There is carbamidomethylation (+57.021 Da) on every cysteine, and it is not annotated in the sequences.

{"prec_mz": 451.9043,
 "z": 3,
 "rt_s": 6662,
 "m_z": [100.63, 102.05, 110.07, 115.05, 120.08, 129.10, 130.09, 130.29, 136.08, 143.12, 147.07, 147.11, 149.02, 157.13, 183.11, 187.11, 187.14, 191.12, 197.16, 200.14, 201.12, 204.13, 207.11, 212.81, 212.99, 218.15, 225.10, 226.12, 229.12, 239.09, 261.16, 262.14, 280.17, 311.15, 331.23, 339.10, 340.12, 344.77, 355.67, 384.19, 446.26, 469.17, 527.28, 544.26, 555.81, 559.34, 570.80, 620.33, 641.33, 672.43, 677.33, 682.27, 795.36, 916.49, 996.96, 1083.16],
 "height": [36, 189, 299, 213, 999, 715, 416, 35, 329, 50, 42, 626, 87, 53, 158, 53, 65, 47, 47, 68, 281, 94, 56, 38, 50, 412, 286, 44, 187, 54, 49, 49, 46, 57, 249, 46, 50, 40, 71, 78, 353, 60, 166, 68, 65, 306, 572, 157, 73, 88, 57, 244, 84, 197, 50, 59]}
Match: GGVSHDELLDLAK (0.99)
Mods: none
Mass error: -1.9 ppm
Matched intensity: 67%
Cleavages seen: 10 of 12
Protein: Mitochondrial-processing peptidase subunit beta (PMPCB, O75439)
Location: 245-257
Order not shown by the fragments: D6-E7
Annotation:
- 102.05: imm(E)
- 110.07: imm(H)
- 115.05: b2
- 129.10: y1-H2O
- 130.09: y1-NH3
- 147.11: y1
- 187.11: internal-VS
- 200.14: y2-H2O
- 201.12: y2-NH3
- 218.15: y2
- 225.10: internal-SH
- 229.12: internal-LD
- 280.17: y5++
- 331.23: y3
- 340.12: internal-SHD
- 446.26: y4
- 469.17: internal-SHDE
- 527.28: y9++
- 559.34: y5
- 570.80: y10++
- 620.33: y11++
- 672.43: y6
- 682.27: b7
- 795.36: b8
- 916.49: y8

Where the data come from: Sample origin: Homo sapiens. Recorded for this sample: material: colorectal tissue, microdissected cells (FFPE); clinical group: normal mucosa. Method used for fragmentation: HCD.